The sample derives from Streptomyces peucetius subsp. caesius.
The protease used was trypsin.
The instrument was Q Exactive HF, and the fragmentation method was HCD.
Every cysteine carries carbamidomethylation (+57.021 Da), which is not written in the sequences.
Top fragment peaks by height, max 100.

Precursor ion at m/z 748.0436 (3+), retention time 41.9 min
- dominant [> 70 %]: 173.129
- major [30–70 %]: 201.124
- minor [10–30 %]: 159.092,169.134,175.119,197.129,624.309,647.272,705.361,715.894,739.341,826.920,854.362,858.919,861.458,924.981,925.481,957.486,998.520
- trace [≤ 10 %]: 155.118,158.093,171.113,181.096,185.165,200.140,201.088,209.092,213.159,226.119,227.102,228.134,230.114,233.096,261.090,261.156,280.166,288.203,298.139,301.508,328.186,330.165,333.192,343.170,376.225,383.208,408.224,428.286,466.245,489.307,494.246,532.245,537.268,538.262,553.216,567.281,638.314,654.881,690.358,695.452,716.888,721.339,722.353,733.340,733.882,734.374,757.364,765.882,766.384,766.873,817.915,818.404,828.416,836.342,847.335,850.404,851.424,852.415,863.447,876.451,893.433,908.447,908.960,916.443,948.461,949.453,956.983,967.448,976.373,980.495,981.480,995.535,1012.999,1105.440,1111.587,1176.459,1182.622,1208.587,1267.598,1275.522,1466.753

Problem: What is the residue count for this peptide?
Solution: The peptide is 19 residues long.

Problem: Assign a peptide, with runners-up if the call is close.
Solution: SLEPVWSNM[+15.9949]ALHRPAEFNK
Est. probability: 0.99

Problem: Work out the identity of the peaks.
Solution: 159.092 [W immonium] | 169.134 [int. PV-CO] | 173.129 [a2] | 197.129 [int. PV] | 201.088 [int. AE] | 201.124 [b2] | 209.092 [int. EP-H2O] | 227.102 [int. EP] | 261.156 [y2] | 298.139 [int. PAE] | 330.165 [b3] | 383.208 [int. PVW] | 408.224 [y3] | 537.268 [y4] | 705.361 [y6] | 722.353 [y12^2] | 733.882 [y13-CH4SO^2] | 757.364 [y13-NH3^2] | 765.882 [y13^2] | 766.384 [y13^2 M+1] | 817.915 [b14^2] | 826.920 [y14-CH4SO^2] | 850.404 [y14-NH3^2] | 858.919 [y14^2] | 861.458 [y7] | 876.451 [y15-CH4SO^2] | 908.447 [y15^2] | 908.960 [b16-H2O^2] | 924.981 [y16-CH4SO^2] | 925.481 [y16-CH4SO^2 M+1] | 948.461 [y16-NH3^2] | 956.983 [y16^2] | 957.486 [y16^2 M+1] | 980.495 [y8-H2O] | 981.480 [y8-NH3] | 998.520 [y8] | 1012.999 [y17-NH3^2] | 1111.587 [y9] | 1182.622 [y10] | 1466.753 [y13-CH4SO]

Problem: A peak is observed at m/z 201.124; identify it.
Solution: The peak at m/z 201.124 comes from b2, that is, the first 2 residues (SL), charge 1+.